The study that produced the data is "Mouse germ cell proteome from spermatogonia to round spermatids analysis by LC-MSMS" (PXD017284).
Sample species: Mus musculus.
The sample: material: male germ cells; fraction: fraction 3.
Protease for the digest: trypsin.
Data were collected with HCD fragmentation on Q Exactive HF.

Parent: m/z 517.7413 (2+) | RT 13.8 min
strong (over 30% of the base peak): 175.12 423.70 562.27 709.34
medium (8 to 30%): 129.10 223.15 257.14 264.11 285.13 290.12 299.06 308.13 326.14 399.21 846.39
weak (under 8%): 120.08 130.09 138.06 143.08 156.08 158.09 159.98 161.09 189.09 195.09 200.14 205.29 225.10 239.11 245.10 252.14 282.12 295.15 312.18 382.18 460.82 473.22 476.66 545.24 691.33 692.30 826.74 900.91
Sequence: STHFYSHR
Probability correct: 99%
Monoisotopic mass: 1033.4730 Da | Precursor mass error: -4.8 ppm | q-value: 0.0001 | Source protein: Unconventional myosin-IXa (Myo9a, Q8C170) | Order not shown by the fragments: S1-T2
Annotation: 175.12: y1 +R, 312.18: y2 +H, 399.21: y3 +S, 562.27: y4 +Y, 709.34: y5 +F, 846.39: y6 +H, 423.70: y6^2, 189.09: b2 +ST, 326.14: b3 +H, 473.22: b4 +F, 158.09: y1-NH3, 295.15: y2-NH3, 382.18: y3-NH3, 545.24: y4-NH3, 691.33: y5-H2O, 308.13: b3-H2O, 161.09: a2, 225.10: internal-SH, 239.11: internal-TH, 257.14: internal-HF-CO, 285.13: internal-HF, 120.08: imm(F)